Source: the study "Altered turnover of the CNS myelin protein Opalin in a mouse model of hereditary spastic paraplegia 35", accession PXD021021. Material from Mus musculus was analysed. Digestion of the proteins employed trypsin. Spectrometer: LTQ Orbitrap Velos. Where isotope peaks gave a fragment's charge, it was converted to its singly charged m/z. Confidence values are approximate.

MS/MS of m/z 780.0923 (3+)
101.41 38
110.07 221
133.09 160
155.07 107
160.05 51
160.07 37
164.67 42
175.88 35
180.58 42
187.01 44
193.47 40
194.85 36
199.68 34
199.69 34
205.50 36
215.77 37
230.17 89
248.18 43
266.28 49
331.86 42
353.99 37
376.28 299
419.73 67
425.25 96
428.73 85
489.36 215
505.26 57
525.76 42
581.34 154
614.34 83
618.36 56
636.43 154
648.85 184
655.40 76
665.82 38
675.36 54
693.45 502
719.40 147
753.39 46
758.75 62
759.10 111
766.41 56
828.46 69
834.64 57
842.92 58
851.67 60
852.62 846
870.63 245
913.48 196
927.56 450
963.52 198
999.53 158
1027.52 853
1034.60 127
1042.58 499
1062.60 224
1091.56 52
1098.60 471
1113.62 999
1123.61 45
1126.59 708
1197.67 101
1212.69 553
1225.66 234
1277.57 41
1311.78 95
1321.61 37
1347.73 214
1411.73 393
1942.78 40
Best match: (tmt)-GAM(ox)LTHGNVVADFSGFLK(tmt) - confident
Modifications: a TMT 6/10/11-plex tag on the N-terminus, oxidation on M3 and a TMT 6/10/11-plex tag on K18 | Molecular formula: C100[13C]8H170N24[15N]2O29S | Theoretical neutral mass: 2337.2557 Da | Precursor error: -0.3 ppm | Explained intensity: 71% | Cleavages seen: 13 of 17 | Protein match: Long-chain-fatty-acid--CoA ligase 6 (Acsl6, Q91WC3) | Protein positions: 285-302 | Taxon: Mus musculus | Stretches of unproven order: G1-M3, L4-T5, F13-S14
Explained peaks:
110.07: Imm-H
230.17: intact tag
376.28: y1+
419.73: b6-H2O++
428.73: b6++
489.36: y2+
505.26: b3+
636.43: y3+
648.85: b11++
655.40: b5-CH4SO+
693.45: y4+
719.40: b5+
842.92: b15-H2O++
913.48: b7+
927.56: y6+
963.52: b8-CH4SO+
999.53: a8+
1027.52: b8+
1042.58: y7+
1062.60: b9-CH4SO+
1098.60: a9+
1113.62: y8+
1126.59: b9+
1197.67: a10+
1212.69: y9+
1225.66: b10+
1347.73: b12-CH4SO+
1411.73: b12+